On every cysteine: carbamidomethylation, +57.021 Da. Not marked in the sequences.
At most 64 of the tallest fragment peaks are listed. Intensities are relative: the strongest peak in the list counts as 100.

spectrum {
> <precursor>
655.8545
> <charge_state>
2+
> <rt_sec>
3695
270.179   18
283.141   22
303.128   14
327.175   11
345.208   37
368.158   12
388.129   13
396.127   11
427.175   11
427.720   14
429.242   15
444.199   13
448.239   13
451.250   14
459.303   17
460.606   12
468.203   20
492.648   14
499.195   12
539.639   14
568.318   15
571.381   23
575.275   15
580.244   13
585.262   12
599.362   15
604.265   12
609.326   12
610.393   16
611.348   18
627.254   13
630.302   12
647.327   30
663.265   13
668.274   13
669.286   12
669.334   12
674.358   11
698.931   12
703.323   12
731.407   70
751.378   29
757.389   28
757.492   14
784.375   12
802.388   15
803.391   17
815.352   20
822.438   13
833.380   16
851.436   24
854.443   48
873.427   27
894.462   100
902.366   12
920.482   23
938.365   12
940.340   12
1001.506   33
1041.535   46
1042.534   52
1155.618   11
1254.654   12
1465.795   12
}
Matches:
1. GVLFYCILPTK (prob. 0.99)
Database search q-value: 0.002
Residues the ladder does not order: G1-L3, P9-K11
Assignments: [(345.21, "y3"), (571.38, "y5"), (731.41, "y6"), (894.46, "y7"), (1041.54, "y8"), (270.18, "b3"), (1042.53, "y8 13C")]

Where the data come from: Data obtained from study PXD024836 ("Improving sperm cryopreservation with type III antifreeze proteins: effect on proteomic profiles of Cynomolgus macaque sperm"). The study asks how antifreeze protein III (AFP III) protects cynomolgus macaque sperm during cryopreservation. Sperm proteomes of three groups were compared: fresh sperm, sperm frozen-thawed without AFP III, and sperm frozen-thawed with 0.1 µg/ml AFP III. Recorded for this sample: organism: Macaca fascicularis; material: sperm. The proteins underwent trypsin digestion. What were the spectra measured on? timsTOF Pro.